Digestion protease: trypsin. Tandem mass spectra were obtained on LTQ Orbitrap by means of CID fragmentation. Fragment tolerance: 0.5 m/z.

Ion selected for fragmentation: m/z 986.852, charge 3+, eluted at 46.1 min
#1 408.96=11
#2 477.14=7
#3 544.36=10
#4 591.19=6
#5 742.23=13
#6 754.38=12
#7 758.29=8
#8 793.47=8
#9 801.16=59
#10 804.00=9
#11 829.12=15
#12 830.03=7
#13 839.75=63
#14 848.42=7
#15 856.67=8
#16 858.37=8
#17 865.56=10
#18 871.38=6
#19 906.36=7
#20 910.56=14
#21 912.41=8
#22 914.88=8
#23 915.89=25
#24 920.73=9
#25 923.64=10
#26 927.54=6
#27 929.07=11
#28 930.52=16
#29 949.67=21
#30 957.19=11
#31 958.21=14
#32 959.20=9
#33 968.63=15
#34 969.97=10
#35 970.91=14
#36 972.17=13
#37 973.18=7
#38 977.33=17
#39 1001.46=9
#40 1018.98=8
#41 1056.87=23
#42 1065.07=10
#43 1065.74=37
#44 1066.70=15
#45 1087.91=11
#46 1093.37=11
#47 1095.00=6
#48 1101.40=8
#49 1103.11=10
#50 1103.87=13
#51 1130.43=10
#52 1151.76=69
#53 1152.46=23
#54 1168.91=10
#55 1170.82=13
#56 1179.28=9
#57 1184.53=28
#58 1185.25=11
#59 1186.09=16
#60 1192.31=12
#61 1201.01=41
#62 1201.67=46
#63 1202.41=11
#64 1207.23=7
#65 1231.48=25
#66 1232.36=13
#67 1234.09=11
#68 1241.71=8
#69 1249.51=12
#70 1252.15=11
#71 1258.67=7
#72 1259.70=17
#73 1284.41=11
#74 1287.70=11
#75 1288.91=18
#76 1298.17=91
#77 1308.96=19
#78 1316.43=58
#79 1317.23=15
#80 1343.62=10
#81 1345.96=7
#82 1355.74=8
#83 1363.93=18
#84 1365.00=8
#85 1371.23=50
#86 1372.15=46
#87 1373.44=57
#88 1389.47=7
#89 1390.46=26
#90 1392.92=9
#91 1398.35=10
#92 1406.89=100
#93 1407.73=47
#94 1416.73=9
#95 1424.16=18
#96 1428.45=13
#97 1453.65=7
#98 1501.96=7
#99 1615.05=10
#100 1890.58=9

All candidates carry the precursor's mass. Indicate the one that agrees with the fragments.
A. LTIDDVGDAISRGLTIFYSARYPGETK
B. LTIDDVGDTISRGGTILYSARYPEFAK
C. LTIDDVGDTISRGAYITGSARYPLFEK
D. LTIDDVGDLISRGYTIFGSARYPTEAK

LTIDDVGDTISRGGTILYSARYPEFAK, option B. Compare the matched b and y ions: 9 for A, 22 for B, 14 for C and 11 for D.

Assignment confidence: almost certain
Ions assigned: 1406.89 is b(26)^2, 1151.76 is y(21)^2, 839.75 is y(23)^3, 801.16 is y(22)^3, 1316.43 is y(24)^2, 1371.23 is b(25)^2, 1201.01 is y(22)^2, 1065.74 is y(19)^2, 1184.53 is b(22)^2, 1231.48 is y(10), 930.52 is b(9), 910.56 is y(7), 1232.36 is y(10)+i, 754.38 is y(6), 1192.31 is y(22)-18^2, 1343.62 is b(13), 1103.11 is b(21)^2, 1130.43 is b(11), 865.56 is b(24)^3, 914.88 is y(16)^2 or b(25)^3, 912.41 is b(9)-18, 1501.96 is b(15), 477.14 is y(4)-17, 591.19 is y(5)